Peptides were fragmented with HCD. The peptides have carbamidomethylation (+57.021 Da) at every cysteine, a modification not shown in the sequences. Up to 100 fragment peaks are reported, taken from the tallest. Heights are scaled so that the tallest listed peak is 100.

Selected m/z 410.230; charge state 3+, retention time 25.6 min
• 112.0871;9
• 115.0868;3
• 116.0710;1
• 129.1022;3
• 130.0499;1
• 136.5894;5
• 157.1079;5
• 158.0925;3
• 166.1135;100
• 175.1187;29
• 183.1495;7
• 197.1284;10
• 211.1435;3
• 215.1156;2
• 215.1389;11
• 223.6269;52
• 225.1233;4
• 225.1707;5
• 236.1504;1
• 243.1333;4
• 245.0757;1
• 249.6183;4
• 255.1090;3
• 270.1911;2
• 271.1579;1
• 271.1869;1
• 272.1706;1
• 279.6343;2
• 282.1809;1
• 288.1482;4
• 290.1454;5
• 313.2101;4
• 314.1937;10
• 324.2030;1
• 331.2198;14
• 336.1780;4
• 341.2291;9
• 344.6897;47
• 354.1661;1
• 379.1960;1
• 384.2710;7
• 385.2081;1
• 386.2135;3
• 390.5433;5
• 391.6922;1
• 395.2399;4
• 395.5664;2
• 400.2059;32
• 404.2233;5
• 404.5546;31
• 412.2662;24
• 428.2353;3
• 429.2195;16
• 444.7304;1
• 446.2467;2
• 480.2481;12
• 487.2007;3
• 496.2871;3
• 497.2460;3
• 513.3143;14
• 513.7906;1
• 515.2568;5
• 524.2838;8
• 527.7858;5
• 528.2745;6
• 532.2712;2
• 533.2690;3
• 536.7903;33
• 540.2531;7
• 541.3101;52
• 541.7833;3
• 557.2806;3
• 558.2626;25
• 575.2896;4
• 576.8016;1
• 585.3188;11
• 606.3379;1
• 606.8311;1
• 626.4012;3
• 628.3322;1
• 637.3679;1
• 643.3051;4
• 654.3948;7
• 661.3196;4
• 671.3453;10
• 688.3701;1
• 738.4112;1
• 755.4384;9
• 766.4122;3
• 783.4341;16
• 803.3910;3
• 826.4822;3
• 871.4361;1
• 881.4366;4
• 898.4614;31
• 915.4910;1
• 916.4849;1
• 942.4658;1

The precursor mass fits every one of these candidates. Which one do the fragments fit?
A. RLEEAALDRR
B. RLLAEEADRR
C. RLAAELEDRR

Select C (RLAAELEDRR).

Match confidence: 99%
Identified fragments: imm R-NH3 112.09, y1-H2O 157.11, y1-NH3 158.09, y2^2+ 166.11, y1 175.12, y3-NH3^2+ 215.12, EL-CO internal 215.14, y3^2+ 223.63, EL-H2O internal 225.12, EL internal 243.13, ED internal 245.08, b2 270.19, b5^2+ 271.16, y4-NH3^2+ 279.63, y4^2+ 288.15, y2-H2O 313.21, y2-NH3 314.19, b3-NH3 324.20, y2 331.22, y5-NH3^2+ 336.18, b3 341.23, y5^2+ 344.69, a4 384.27, LAAE internal 385.21, b4-NH3 395.24, y6-H2O^2+ 400.21, p-H2O^3+ 404.22, p-NH3^3+ 404.55, b4 412.27, y3-H2O 428.24, y3-NH3 429.22, y7^2+ 444.73, y3 446.25, y8^2+ 480.25, ELED internal 487.20, a5 513.31, b5-NH3 524.28, b9^2+ 527.79, y9-NH3^2+ 528.27, y9^2+ 536.79, b5 541.31, y4-H2O 557.28, y4-NH3 558.26, y4 575.29, a6 626.40, b6-NH3 637.37, b6 654.39, y5-NH3 671.35, y5 688.37, a7 755.44, b7-NH3 766.41, b7 783.43, b8-NH3 881.44, b8 898.46, y8-NH3 942.47